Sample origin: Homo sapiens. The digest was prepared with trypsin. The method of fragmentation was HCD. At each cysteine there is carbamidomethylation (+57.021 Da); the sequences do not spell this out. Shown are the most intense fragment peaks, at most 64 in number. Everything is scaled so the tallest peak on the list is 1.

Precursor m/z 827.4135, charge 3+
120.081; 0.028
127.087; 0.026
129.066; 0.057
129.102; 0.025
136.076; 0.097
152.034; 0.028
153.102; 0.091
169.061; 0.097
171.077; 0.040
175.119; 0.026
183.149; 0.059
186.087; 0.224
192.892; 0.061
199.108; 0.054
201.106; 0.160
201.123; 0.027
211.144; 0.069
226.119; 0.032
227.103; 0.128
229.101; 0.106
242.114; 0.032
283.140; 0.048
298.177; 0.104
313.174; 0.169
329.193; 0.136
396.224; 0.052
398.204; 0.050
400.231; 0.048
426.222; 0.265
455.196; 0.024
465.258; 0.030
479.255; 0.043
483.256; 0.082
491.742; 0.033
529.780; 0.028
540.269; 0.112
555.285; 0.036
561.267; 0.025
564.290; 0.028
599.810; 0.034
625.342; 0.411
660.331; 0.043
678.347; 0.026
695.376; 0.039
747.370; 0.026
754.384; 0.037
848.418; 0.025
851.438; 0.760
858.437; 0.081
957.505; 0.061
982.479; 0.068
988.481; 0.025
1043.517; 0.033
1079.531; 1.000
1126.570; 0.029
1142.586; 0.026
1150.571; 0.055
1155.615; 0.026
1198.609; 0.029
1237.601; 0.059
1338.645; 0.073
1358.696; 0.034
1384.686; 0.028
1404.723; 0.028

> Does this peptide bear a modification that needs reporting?
Yes. Modification list: carbamylation on K8.

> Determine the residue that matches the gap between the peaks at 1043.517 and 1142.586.
The residue matching the gap of 99.069 is valine (V), residue mass 99.068.

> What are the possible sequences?
GQPLSPEK(carb)YVTSAPMPEPQAPGR, very strong

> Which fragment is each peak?
136.076 imm Y, 169.061 b2-17, 175.119 y1, 183.149 PL-28 internal, 186.087 b2, 199.108 PE-28 internal, 201.106 PM-28 internal, 201.123 LS internal, 211.144 PL internal, 226.119 QP internal, 227.103 PE internal, 229.101 PM internal, 283.140 b3, 298.177 PLS internal, 313.174 y6^2+, 329.193 y3, 396.224 b4, 398.204 PEK(carb) internal, 400.231 y4, 426.222 y8^2+, 455.196 PMPE internal, 483.256 b5, 491.742 y9^2+, 540.269 y10^2+, 561.267 PEK(carb)Y internal, 625.342 y6, 660.331 PEK(carb)YV internal, 695.376 PLSPEK(carb) internal, 754.384 y7, 851.438 y8, 982.479 y9, 1043.517 b9, 1079.531 y10, 1142.586 b10, 1150.571 y11, 1237.601 y12, 1338.645 y13, 1384.686 b13-17

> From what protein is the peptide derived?
Immunoglobulin heavy constant mu (IGHM, P01871), residues 369 to 391.

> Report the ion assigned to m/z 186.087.
m/z 186.087 corresponds to b2, i.e. the first 2 residues (GQ), charge 1+.